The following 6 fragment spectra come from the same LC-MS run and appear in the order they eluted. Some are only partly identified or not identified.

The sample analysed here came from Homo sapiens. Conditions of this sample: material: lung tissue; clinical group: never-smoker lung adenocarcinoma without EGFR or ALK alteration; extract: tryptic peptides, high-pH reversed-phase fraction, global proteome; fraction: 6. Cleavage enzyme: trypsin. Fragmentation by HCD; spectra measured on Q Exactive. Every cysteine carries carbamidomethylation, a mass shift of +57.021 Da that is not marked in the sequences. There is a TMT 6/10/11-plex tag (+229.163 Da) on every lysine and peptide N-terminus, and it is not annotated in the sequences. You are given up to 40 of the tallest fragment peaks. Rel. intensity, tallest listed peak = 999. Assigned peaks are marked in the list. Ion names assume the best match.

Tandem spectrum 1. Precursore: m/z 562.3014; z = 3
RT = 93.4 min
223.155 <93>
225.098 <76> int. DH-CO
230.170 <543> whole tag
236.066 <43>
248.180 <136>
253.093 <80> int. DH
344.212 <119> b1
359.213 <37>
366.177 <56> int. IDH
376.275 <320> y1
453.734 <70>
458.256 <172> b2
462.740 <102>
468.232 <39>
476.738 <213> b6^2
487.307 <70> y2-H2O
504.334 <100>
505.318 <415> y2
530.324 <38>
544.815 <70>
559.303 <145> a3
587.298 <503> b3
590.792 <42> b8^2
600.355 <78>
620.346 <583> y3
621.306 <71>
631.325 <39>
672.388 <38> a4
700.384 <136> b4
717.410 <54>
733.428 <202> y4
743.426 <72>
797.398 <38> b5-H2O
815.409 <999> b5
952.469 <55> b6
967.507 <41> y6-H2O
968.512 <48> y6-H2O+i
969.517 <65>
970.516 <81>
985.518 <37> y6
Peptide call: NNQ[Deamidated]IDHIDEK (prob. 98%)
Share of listed intensity explained: 81%
Precursor neutral mass: 1683.882 Da

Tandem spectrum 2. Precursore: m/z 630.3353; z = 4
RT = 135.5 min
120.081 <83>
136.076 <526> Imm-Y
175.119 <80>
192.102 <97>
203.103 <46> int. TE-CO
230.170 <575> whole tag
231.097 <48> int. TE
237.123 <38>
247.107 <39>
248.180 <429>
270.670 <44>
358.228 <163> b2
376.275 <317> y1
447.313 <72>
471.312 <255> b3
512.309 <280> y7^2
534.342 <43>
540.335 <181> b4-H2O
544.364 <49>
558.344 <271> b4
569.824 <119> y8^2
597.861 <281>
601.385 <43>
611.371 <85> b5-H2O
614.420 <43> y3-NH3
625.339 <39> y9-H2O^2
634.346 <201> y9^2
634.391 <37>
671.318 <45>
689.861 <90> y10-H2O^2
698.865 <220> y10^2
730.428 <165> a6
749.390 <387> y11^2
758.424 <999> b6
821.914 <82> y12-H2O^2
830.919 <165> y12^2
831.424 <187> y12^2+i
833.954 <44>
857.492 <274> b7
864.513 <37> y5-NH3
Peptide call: GAISAEVYTEEDAASYVRK selected as M+1 (prob. 99%)
Share of listed intensity explained: 80%
Precursor neutral mass: 2517.312 Da (M+1 peak)

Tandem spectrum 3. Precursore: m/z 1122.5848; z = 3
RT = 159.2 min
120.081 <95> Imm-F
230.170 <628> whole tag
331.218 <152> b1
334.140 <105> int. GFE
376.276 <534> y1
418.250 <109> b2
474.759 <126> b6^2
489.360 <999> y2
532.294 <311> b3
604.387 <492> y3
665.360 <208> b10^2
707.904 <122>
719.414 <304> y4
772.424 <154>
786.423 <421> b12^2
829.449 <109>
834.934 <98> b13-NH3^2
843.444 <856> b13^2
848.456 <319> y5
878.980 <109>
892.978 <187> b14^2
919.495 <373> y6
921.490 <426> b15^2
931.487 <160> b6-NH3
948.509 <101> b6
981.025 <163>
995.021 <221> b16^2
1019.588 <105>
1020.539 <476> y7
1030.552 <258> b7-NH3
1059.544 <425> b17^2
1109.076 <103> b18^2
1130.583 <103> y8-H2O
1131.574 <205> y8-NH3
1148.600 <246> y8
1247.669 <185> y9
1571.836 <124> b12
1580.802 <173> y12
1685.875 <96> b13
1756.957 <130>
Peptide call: TSNPYRVPANLENVGFEVQTAEDDLK selected as M+1 (prob. 99%)
Share of listed intensity explained: 92%
Precursor neutral mass: 3364.733 Da (M+1 peak)

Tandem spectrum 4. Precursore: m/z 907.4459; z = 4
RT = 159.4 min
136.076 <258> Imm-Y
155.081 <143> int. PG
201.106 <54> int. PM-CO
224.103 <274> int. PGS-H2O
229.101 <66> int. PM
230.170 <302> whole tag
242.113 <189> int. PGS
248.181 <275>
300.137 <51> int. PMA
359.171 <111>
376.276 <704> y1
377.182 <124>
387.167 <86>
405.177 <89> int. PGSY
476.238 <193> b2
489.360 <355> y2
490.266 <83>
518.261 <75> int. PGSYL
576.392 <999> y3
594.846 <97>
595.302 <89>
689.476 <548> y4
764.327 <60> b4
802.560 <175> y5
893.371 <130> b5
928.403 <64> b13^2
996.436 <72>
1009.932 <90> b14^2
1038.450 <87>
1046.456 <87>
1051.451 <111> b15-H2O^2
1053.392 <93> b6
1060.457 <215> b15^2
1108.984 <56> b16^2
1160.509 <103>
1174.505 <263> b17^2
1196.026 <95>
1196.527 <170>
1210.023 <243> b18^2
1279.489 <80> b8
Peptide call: MDCQECPEGYRVTYTPMAPGSYLISIK selected as M+2 (prob. 99%)
Share of listed intensity explained: 80%
Precursor neutral mass: 3625.754 Da (M+2 peak)

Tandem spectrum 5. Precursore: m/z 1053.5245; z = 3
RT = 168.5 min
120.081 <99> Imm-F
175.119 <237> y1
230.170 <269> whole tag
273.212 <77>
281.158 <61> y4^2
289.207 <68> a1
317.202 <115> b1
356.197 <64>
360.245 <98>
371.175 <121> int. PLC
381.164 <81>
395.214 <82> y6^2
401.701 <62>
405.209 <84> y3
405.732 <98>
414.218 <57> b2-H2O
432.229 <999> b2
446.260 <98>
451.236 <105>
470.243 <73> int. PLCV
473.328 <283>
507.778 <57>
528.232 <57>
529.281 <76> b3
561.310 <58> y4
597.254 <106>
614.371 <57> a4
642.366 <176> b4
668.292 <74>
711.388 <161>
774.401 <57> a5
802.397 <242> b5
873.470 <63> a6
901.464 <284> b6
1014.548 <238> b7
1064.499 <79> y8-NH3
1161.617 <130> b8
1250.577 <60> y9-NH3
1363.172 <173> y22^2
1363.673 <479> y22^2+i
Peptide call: SDPLCVLFLNTSGQQWYEVERTER selected as M+2 (prob. 80%) / SDPLCVLFLN[Deamidated]TSGQQWYEVERTER selected as M+1 (prob. 5%)
The extra dalton could be deamidation or an isotope peak.
Precursor neutral mass: 3157.552 Da (M+2 peak)

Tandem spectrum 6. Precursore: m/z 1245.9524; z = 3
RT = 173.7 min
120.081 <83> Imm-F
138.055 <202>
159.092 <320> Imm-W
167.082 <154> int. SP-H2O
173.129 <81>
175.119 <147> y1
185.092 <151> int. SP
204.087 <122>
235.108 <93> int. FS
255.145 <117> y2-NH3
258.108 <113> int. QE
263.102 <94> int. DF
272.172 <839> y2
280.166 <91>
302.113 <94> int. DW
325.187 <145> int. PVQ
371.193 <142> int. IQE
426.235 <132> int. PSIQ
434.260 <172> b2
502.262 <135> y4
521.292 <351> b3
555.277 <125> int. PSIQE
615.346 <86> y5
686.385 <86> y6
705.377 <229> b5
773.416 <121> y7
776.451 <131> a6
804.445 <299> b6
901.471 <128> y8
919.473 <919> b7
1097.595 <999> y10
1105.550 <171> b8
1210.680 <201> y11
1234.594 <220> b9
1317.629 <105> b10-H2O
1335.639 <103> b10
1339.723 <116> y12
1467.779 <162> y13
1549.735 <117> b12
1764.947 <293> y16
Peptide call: GFSPSVDWETVDFDSAPSIQELPVQSAITEPR selected as M+2 (prob. 99%)
Share of listed intensity explained: 94%
Precursor neutral mass: 3734.835 Da (M+2 peak)